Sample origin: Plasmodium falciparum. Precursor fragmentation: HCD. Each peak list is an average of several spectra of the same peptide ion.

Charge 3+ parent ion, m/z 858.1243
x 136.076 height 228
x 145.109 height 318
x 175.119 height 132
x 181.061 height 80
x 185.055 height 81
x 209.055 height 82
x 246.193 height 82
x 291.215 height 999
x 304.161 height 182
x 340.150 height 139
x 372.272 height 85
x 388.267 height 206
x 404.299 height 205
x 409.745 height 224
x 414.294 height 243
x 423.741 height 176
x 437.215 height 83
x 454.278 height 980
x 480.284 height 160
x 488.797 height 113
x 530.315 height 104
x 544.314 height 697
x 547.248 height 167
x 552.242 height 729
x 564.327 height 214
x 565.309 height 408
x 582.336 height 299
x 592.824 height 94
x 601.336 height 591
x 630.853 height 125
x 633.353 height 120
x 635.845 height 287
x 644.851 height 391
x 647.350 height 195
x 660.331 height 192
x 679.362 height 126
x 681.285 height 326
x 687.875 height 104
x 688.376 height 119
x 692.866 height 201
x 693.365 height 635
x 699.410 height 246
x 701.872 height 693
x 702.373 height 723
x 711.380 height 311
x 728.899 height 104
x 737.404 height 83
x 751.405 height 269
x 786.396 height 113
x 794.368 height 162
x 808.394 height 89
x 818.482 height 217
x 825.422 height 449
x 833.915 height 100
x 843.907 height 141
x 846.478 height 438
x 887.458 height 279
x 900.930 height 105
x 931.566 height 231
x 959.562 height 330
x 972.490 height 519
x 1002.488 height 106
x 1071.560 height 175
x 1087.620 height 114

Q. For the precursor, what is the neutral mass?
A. Computed: 2571.351 Da. Method: (m/z − 1.00728) × 3.

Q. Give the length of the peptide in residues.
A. The peptide is 19 residues long.

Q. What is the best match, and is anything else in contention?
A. [+144.1021]-LRPGMFIQNSNVVFNEQYK[+144.1021]
How sure: very high, 99%

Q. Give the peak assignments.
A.
291.215: y1
454.278: y2
582.336: y3
711.380: y4
825.422: y5
972.490: y6
1071.560: y7
414.294: b2
699.410: b5
846.478: b6
423.741: b6^2
959.562: b7
480.284: b7^2
1087.620: b8
544.314: b8^2
601.336: b9^2
644.851: b10^2
701.872: b11^2
751.405: b12^2
564.327: y3-18
565.309: y3-17
693.365: y4-18
808.394: y5-17
592.824: b9-17^2
635.845: b10-18^2
692.866: b11-18^2
818.482: a6
931.566: a7
136.076: imm Y
145.109: cleaved tag
702.373: b11^2 13C

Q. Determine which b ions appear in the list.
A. b2, b5, b6, b7, b8, b9, b10, b11 and b12.

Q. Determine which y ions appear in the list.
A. y1, y2, y3, y4, y5, y6 and y7.

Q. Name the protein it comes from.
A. Calcium-dependent protein kinase 4 (CDPK4, Q8IBS5), residues 53 to 71.